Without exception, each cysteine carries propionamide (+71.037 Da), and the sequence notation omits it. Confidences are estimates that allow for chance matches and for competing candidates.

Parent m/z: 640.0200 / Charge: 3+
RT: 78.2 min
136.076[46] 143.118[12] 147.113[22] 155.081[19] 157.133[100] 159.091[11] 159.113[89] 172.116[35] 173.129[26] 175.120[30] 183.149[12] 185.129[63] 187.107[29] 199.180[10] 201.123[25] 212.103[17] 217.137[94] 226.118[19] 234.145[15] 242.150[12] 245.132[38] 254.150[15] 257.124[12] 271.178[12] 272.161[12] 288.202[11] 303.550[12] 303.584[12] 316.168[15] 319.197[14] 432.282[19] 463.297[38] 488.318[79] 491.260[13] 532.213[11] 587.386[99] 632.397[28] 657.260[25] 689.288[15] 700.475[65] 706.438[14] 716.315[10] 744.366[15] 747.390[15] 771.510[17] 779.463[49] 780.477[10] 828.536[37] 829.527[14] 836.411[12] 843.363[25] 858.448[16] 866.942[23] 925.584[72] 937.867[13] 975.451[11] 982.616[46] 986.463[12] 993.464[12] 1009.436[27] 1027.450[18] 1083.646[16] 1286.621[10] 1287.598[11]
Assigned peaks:
m/z 175.12: y1 +R
m/z 288.20: y2 +L
m/z 488.32: y4 +SL
m/z 587.39: y5 +V
m/z 700.48: y6 +L
m/z 771.51: y7 +A
m/z 828.54: y8 +G
m/z 925.58: y9 +P
m/z 463.30: y9 2+
m/z 982.62: y10 +G
m/z 1083.65: y11 +T
m/z 185.13: b2 +AL
m/z 242.15: b3 +G
m/z 993.46: b12
m/z 271.18: y2-NH3
m/z 858.45: y19-H2O 2+
m/z 975.45: b12-H2O
m/z 157.13: a2
m/z 155.08: GP internal
m/z 159.11: VS-CO internal
m/z 173.13: SL-CO internal
m/z 187.11: VS internal
m/z 201.12: SL internal
m/z 212.10: GPG internal
m/z 226.12: PGA internal
m/z 136.08: immonium Y
Best candidate: ALGGASGGYTTGPGALVSLLR
Certainty: secure, 99%
Other contenders: none
Modified residues: none
Formula: C84H140N24O27
Calculated monoisotopic mass: 1917.0320 Da
Precursor mass error: +3.2 ppm
Bond coverage: 12 of 20
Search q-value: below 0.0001

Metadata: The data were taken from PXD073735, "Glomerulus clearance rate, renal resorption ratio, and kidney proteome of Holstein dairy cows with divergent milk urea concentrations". Material from Bos taurus was analysed. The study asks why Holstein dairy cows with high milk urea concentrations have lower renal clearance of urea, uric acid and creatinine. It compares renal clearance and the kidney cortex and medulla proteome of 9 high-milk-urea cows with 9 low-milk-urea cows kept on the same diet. Sample conditions: strain: German Holstein; material: kidney cortex and medulla; medium: total mixed ration, 15% crude protein. The digest was prepared with trypsin. Recorded on Q Exactive HF.